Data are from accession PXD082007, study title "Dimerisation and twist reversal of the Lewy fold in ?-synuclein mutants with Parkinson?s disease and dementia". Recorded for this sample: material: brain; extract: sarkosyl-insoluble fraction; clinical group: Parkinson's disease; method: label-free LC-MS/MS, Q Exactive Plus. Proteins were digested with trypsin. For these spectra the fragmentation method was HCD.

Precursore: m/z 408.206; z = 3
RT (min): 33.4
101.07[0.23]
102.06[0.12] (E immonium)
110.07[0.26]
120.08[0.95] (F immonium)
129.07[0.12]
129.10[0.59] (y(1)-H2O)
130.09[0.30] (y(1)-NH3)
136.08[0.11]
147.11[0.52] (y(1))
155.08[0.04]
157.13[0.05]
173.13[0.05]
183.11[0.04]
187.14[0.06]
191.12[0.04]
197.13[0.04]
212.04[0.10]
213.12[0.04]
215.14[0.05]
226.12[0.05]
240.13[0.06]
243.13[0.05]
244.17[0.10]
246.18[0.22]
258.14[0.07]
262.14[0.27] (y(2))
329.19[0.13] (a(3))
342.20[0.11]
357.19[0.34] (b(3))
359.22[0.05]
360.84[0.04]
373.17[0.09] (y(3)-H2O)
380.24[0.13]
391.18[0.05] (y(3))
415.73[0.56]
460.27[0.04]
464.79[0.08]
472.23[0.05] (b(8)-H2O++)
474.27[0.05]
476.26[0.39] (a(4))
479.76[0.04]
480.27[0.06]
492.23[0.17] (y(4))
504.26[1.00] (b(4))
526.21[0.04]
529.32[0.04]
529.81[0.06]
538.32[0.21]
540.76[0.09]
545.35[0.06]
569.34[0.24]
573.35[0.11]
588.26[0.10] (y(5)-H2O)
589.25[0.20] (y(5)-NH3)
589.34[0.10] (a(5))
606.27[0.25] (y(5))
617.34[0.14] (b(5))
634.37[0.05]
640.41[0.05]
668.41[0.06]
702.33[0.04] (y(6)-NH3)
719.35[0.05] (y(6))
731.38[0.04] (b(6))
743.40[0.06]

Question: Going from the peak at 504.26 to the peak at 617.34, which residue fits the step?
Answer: The spacing of 113.08 matches leucine or isoleucine (L/I), whose residue mass is 113.08.

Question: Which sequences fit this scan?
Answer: {"REAFLNTEDK": "secure, 99%"}